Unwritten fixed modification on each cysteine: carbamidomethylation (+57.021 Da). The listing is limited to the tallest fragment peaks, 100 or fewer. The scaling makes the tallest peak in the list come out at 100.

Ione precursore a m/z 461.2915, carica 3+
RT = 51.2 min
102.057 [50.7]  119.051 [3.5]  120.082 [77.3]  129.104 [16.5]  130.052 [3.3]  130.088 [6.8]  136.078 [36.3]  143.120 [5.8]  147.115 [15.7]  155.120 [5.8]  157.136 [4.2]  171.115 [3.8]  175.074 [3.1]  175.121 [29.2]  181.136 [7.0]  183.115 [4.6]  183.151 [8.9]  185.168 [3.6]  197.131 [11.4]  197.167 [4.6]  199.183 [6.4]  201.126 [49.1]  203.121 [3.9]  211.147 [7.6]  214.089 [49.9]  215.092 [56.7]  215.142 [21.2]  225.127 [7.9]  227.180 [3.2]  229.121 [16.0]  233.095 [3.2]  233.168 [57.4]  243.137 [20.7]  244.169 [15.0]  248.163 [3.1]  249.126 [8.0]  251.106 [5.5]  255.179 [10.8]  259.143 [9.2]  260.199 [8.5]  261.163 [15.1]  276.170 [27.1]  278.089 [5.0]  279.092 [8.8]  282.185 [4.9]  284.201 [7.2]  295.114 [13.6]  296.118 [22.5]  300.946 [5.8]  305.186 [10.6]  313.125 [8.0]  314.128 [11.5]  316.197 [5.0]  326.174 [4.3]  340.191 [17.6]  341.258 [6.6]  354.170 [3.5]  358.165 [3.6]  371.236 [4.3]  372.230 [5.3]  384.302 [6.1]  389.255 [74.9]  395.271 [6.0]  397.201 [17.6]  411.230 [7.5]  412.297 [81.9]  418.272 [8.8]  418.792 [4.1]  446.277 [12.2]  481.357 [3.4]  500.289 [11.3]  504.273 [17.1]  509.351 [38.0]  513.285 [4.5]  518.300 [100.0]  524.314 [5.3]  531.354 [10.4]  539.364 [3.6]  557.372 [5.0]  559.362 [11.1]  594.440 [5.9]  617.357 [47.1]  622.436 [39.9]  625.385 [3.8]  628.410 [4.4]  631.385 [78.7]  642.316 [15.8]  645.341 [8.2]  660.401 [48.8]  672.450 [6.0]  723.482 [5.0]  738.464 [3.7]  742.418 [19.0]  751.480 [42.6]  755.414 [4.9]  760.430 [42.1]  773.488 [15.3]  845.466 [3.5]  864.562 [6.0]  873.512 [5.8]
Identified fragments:
* 102.057 = imm(E)
* 175.121 = y1
* 211.147 = b2-NH3
* 255.179 = b5++
* 259.143 = y2-NH3
* 276.170 = y2
* 282.185 = internal-IAP
* 284.201 = internal-VIA
* 316.197 = y5++
* 340.191 = internal-PLE
* 341.258 = b3
* 372.230 = y3-NH3
* 384.302 = a4
* 389.255 = y3
* 395.271 = b4-NH3
* 411.230 = internal-APLE
* 412.297 = b4
* 481.357 = a5
* 500.289 = y4-H2O
* 509.351 = b5
* 518.300 = y4
* 594.440 = a6
* 622.436 = b6
* 631.385 = y5
* 723.482 = a7
* 742.418 = y6-H2O
* 751.480 = b7
* 760.430 = y6
* 864.562 = b8
* 873.512 = y7
Best hit: KVIAPLELELTR (99%)
Modifications: none
Formula: C63H112N16O18
Monoisotopic mass: 1380.8341 Da
Error: +13.5 ppm
Explained intensity: 45%
Bonds covered: 9 of 11
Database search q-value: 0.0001
Protein: DEAD/DEAH box helicase (RAK27_08325, A0AAW9K1C6)
Precursor neutral mass: 1380.853 Da
Probable co-eluting peptide: FLEIIGTK (2+, m/z 460.78): y1 147.115, y2 248.163, b2 261.163, y3 305.186, y4 418.272, y5 531.354, y6 660.401, y7 773.488

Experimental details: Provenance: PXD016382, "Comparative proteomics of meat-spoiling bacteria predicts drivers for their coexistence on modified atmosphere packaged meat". Protein digestion was performed with trypsin. Fragment spectra were generated by HCD and measured on Q Exactive HF-X.